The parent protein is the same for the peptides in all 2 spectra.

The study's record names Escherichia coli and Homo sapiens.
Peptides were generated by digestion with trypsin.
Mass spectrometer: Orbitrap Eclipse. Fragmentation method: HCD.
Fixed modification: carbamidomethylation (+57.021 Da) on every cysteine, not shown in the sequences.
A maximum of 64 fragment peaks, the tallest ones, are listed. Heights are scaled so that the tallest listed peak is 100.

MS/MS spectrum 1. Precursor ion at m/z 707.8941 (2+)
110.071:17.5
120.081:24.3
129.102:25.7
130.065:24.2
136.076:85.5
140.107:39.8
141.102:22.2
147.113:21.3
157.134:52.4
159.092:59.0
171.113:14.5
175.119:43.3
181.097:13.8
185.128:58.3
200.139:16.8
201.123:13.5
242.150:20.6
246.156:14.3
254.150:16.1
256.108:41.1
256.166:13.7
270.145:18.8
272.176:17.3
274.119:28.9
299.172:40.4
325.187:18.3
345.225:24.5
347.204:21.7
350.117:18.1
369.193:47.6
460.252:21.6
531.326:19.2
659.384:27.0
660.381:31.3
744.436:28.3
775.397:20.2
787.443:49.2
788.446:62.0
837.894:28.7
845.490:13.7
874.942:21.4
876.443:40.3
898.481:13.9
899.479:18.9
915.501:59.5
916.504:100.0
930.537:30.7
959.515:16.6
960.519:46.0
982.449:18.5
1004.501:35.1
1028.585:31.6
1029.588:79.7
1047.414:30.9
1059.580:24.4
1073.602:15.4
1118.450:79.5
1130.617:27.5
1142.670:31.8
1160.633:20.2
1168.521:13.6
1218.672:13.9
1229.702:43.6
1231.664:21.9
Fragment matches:
  175.119 y1 +R
  246.156 y2 +A
  347.204 y3 +T
  531.326 y4 +K(prop)
  659.384 y5 +Q
  787.443 y6 +Q
  915.501 y7 +Q
  1028.585 y8 +L
  274.119 b2 +WS
  898.481 y7-NH3
  256.108 b2-H2O
  369.193 b3-H2O
  159.092 immonium W
Possible peptides:
  WSLLQQQK(prop)TAR [0.90]

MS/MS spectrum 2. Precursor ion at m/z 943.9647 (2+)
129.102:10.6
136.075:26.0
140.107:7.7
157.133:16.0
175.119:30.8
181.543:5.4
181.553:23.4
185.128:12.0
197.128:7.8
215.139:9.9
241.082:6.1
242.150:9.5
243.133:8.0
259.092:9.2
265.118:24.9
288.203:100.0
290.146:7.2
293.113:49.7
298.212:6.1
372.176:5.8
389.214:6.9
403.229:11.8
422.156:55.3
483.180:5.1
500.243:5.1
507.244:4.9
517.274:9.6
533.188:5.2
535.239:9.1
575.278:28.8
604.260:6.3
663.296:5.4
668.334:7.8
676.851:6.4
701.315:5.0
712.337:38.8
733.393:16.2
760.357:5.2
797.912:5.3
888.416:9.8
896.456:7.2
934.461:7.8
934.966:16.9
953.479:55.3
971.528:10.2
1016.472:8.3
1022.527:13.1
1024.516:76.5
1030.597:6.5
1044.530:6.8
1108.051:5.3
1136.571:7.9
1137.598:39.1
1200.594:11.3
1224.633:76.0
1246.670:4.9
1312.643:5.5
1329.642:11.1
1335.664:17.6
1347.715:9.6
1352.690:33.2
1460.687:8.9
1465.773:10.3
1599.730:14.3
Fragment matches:
  175.119 y1 +R
  288.203 y2 +L
  403.229 y3 +D
  575.278 y5 +GD
  712.337 y6 +H
  896.456 y7 +K(prop)
  953.479 y8 +G
  1024.516 y9 +A
  1137.598 y10 +L
  1224.633 y11 +S
  1352.690 y12 +Q
  676.851 y12++
  1465.773 y13 +L
  733.393 y13++
  797.912 y14++ +E
  293.113 b2 +YE
  422.156 b3 +E
  535.239 b4 +L
  663.296 b5 +Q
  1312.643 b11
  1599.730 b14 +GDD
  500.243 y4-H2O
  1335.664 y12-NH3
  668.334 y12-NH3++
  265.118 a2
  507.244 a4
  934.966 precursor-H2O++
  157.133 internal LA-CO
  185.128 internal LA
  215.139 internal EL-CO
  241.082 internal EE-H2O
  242.150 internal LQ
  243.133 internal EL
  259.092 internal EE
  372.176 internal EEL
  136.075 immonium Y
Possible peptides:
  YEELQSLAGK(prop)HGDDLR [0.90]

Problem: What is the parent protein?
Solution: Keratin, type II cytoskeletal 8 (KRT8, P05787, Homo sapiens).

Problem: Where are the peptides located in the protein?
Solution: WSLLQQQKTAR (123-133), YEELQSLAGKHGDDLR (286-301).

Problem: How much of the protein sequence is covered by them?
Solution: That is 27 of 483 residues, so 6%.